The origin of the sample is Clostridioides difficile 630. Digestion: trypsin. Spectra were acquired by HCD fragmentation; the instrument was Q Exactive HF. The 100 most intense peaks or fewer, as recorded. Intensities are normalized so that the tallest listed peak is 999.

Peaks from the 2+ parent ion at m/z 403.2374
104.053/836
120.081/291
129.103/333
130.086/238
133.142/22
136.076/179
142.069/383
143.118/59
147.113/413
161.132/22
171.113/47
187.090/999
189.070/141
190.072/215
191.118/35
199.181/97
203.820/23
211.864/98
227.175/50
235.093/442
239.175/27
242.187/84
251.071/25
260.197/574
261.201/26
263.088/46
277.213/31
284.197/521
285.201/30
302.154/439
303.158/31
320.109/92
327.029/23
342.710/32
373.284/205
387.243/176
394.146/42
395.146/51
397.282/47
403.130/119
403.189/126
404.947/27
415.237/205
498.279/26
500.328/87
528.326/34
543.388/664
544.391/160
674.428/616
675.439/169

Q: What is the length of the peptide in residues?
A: 7 residues.

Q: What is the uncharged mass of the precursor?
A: Evaluating 2 × (m/z − 1.00728) gives 804.460 Da.

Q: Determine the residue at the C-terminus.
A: Lysine, symbol K.

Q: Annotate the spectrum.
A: 147.113 -> y1 +K, 260.197 -> y2 +L, 373.284 -> y3 +I, 543.388 -> y5 +GL, 674.428 -> y6 +M, 263.088 -> b2 +MM, 320.109 -> b3 +G, 129.103 -> y1-18, 130.086 -> y1-17, 242.187 -> y2-18, 235.093 -> a2, 143.118 -> internal GL-28, 171.113 -> internal GL, 189.070 -> internal MG, 199.181 -> internal LI-28, 227.175 -> internal LI, 284.197 -> internal GLI, 302.154 -> internal MGL, 397.282 -> internal GLIL, 415.237 -> internal MGLI, 104.053 -> imm(M), 261.201 -> y2 iso1, 285.201 -> internal GLI iso1, 303.158 -> internal MGL iso1, 544.391 -> y5 iso1

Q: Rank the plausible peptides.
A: {"MMGLILK": "99%"}

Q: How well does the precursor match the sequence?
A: That is an error of +0.1 ppm, since the calculated m/z is 403.2374.